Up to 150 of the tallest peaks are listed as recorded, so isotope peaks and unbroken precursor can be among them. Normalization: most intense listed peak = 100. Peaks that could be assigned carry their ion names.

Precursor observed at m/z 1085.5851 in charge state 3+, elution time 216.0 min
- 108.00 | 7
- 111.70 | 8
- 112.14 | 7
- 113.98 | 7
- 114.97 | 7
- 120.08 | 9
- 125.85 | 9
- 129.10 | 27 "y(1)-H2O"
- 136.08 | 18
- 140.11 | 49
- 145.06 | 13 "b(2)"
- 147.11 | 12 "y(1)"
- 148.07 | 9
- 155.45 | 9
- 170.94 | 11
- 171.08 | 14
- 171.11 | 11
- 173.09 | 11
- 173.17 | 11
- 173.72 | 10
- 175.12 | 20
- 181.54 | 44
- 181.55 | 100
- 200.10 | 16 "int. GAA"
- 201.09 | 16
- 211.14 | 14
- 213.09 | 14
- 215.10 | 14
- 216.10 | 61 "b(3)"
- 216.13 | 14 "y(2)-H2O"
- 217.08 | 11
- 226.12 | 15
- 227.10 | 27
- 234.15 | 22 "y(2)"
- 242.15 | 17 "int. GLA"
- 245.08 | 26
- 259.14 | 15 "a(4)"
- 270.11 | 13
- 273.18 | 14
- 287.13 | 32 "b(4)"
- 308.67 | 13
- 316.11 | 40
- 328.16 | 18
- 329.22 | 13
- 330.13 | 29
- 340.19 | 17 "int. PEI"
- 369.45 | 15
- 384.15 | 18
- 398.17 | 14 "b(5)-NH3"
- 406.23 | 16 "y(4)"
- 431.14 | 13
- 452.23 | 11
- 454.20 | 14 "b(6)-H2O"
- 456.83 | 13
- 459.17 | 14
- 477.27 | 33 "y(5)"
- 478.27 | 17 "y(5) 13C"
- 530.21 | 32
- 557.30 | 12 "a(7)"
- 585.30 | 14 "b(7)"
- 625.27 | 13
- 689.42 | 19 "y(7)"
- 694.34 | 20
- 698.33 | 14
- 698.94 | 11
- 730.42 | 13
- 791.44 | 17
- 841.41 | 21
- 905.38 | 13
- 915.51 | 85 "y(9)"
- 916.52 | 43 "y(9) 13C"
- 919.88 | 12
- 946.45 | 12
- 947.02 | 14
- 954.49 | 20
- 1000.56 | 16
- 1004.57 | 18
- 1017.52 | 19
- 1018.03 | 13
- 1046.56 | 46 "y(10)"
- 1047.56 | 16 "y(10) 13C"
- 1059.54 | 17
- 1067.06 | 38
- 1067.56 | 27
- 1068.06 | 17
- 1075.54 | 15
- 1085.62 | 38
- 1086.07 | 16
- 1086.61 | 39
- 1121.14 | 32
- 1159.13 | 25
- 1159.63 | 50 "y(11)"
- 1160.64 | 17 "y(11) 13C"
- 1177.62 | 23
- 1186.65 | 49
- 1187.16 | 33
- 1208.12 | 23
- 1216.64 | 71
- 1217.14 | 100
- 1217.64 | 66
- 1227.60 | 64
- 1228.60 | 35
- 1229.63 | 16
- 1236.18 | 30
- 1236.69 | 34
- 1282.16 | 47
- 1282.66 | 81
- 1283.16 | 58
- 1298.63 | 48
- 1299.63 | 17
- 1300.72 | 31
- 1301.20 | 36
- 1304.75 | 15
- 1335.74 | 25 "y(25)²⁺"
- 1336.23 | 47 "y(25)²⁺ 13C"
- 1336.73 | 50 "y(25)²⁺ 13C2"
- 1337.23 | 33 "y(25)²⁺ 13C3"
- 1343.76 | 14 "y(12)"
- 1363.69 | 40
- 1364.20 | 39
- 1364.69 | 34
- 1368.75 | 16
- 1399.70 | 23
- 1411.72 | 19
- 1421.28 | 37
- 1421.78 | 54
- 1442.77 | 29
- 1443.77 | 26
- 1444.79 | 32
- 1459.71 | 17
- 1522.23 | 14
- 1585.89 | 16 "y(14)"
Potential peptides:
  SGAAQGLAEVMAGLGVEKLEK[Propionyl]LMPEIVATASK (tentative, 40%)
  none of these (tentative, 60%)
Neutral mass: 3253.733 Da

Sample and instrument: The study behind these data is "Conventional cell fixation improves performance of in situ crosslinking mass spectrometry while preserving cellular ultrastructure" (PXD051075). The study covers Escherichia coli and Homo sapiens. Experimental condition: strain: A549; material: cells; treatment: no fixation; dose: 1 mM labeling reagent; time: 30 min labeling; medium: Ham's F-12K with 10% FBS. Proteins were proteolysed with trypsin. Instrument used: Orbitrap Eclipse. Fragmentation used: HCD.